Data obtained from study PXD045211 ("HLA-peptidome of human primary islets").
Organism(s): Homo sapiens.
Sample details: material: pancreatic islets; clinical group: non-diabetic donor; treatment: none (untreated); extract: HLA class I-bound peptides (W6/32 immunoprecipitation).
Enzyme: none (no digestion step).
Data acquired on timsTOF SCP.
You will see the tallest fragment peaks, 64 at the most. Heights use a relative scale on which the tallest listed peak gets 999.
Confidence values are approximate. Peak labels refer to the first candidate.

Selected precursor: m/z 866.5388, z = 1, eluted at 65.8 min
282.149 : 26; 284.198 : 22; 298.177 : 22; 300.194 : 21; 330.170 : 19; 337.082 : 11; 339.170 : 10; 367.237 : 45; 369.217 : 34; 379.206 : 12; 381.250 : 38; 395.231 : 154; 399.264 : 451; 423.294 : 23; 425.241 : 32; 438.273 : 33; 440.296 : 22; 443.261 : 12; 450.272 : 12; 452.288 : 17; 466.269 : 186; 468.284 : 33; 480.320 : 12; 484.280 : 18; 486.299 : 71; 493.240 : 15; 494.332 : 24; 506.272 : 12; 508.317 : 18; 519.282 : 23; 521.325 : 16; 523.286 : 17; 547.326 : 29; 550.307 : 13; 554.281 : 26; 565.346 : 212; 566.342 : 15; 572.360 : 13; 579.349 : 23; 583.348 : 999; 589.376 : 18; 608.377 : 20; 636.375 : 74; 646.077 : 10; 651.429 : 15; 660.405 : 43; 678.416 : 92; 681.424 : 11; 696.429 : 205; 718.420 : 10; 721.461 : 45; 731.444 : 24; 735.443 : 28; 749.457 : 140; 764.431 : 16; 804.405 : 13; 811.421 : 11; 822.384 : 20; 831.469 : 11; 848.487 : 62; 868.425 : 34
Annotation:
m/z 399.26: y4
m/z 486.30: y5 +S
m/z 583.35: y6 +P
m/z 696.43: y7 +L
m/z 284.20: b3 +GLL
m/z 381.25: b4 +P
m/z 468.28: b5 +S
m/z 565.35: b6 +P
m/z 678.42: b7 +L
m/z 749.46: b8 +A
m/z 450.27: b5-H2O
m/z 547.33: b6-H2O
m/z 660.41: b7-H2O
m/z 731.44: b8-H2O
m/z 440.30: a5
m/z 721.46: a8
m/z 282.15: internal PSP
m/z 298.18: internal LPS
m/z 369.22: internal SPLA
m/z 395.23: internal LPSP
m/z 466.27: internal PSPLA
m/z 566.34: b6 isotope
Possible peptides:
1. GLLPSPLAV (99%)
Theoretical neutral mass: 865.5273 Da | Error: +4.9 ppm | Explained intensity: 78% | Bonds covered: 7 of 8 | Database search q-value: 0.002 | From protein: Zinc finger protein 385A (ZNF385A, Q96PM9) | Residues: 326-334 | Organism: Homo sapiens | Observed mass: 865.532 Da | Order not shown by the fragments: G1-L2